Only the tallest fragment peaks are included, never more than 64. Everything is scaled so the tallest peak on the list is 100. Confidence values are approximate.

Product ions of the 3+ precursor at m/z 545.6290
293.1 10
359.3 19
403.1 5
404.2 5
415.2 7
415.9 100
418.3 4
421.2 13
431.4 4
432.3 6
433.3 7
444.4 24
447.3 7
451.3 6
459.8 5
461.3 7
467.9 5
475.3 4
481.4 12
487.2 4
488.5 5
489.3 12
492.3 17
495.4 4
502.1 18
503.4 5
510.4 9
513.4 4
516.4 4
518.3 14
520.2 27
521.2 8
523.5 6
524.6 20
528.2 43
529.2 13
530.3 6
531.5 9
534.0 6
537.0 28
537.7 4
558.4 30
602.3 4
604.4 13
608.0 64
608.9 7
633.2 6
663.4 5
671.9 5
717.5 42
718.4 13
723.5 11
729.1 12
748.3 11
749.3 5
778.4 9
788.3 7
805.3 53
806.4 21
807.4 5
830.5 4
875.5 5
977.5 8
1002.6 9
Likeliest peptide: (tmtpro)-AVELLGDIVQNC(cam) - very high
Chemical formula: C64[13C]7H120N16[15N]2O23S
Precursor mass error: -1.1 ppm
Intensity explained: 62%
Bond coverage: 10 of 11
Source protein: Cytochrome b-c1 complex subunit 1, mitochondrial (UQCRC1, P31930)
Position in protein: 143-154
Peak identities: y(2)+ (293.1), b(4)++ (359.3), y(3)-H2O+ (403.1), y(3)-NH3+ (404.2), b(5)++ (415.9), y(3)+ (421.2), b(6)++ (444.4), a(2)+ (447.3), b(2)+ (475.3), b(7)++ (502.1), y(4)+ (520.2), y(4)+ M+1 (521.2), b(8)++ (558.4), b(3)+ (604.4), b(9)++ (608.0), y(5)+ (633.2), b(10)++ (671.9), b(4)+ (717.5), b(4)+ M+1 (718.4), b(11)++ (729.1), y(6)+ (748.3), y(6)+ M+1 (749.3), y(7)-NH3+ (788.3), y(7)+ (805.3), y(7)+ M+1 (806.4), b(5)+ (830.5), b(7)+ (1002.6)

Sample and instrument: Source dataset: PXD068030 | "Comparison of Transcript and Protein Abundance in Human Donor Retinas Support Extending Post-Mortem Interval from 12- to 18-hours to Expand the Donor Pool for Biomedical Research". The material is from Homo sapiens. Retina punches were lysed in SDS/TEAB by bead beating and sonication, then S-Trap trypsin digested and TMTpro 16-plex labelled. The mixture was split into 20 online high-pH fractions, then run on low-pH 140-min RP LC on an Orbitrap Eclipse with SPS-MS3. The digesting enzyme was trypsin. Precursors were fragmented using CID; instrument: Orbitrap Eclipse. MS2 resolution: low (0.5 m/z tolerance).